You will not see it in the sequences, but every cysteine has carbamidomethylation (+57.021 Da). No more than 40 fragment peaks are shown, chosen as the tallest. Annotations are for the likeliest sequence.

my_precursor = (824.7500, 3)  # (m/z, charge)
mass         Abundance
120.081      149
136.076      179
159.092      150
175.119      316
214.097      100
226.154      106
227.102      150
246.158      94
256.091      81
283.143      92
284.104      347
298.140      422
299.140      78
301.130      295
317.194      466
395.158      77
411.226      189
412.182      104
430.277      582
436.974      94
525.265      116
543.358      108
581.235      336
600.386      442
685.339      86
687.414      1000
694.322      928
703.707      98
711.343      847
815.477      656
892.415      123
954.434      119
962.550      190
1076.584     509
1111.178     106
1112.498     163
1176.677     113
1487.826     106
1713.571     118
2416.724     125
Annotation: 175.12 = y_1 | 246.16 = y_2 | 317.19 = y_3 | 430.28 = y_4 | 543.36 = y_5 | 600.39 = y_6 | 687.41 = y_7 | 815.48 = y_8 | 962.55 = y_9 | 1076.58 = y_10 | 301.13 = b_2 | 711.34 = b_6 | 284.10 = b_2-17 | 581.24 = b_5-17 | 694.32 = b_6-17 | 227.10 = int(PE) | 298.14 = int(PEA) | 411.23 = int(PEAL) | 412.18 = int(NPEA) | 120.08 = imm F | 159.09 = imm W
Candidates, best first:
- WNPEALPSNTGEVNFQSGIIAAR picked at isotope +1, fairly confident, 85%
Chemical formula: C109H167N31O35; Monoisotopic mass: 2470.2241 Da; Share of listed intensity explained: 80%; Stretches of unproven order: W1-N2, P3-L6, P7-V13

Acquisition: The sample comes from Homo sapiens. Protease for the digest: trypsin. Acquired with HCD fragmentation.